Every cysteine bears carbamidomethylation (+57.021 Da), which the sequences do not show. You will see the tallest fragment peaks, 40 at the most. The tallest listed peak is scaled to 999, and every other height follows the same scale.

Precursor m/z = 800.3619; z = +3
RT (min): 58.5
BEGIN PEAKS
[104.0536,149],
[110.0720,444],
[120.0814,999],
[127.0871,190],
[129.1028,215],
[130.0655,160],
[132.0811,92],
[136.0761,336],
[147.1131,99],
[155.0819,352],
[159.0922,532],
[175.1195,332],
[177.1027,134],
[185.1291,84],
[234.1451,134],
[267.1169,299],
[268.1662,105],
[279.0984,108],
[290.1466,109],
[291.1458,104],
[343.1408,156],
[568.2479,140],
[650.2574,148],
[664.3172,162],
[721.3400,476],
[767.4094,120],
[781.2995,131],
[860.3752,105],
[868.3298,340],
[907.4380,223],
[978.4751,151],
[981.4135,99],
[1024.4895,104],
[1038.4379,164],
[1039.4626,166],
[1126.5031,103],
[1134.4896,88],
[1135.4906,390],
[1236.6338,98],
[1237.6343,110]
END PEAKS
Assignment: MYSVNGHAFGSLPGLSMCAEDR - 90%
PTMs: only the fixed ones | Error: +5.6 ppm | Share of listed intensity explained: 57% | Backbone bonds with an ion: 9 of 21 | From protein: Ceruloplasmin (CP, F6PQ46) | Protein positions: 258-279 | Protein's organism: Equus caballus | Neutral mass: 2398.064 Da
Fragment ions: immonium M at 104.0536, immonium H at 110.0720, immonium F at 120.0814, internal-PG-CO at 127.0871, immonium Y at 136.0761, internal-PG at 155.0819, y(1) at 175.1195, a(2) at 267.1169, internal-LPG at 268.1662, y(2) at 290.1466, y(10)^2+ at 568.2479, y(5) at 650.2574, y(6) at 781.2995, b(8) at 860.3752, y(7) at 868.3298, y(8) at 981.4135, y(9) at 1038.4379, y(10) at 1135.4906

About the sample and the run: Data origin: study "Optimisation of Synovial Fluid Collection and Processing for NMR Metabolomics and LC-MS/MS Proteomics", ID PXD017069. The sample was sourced from Equus caballus. Recorded for this sample: material: synovial fluid; digestion: Lys-C then trypsin. Peptides were generated by digestion with trypsin. The measurements were made on Q Exactive.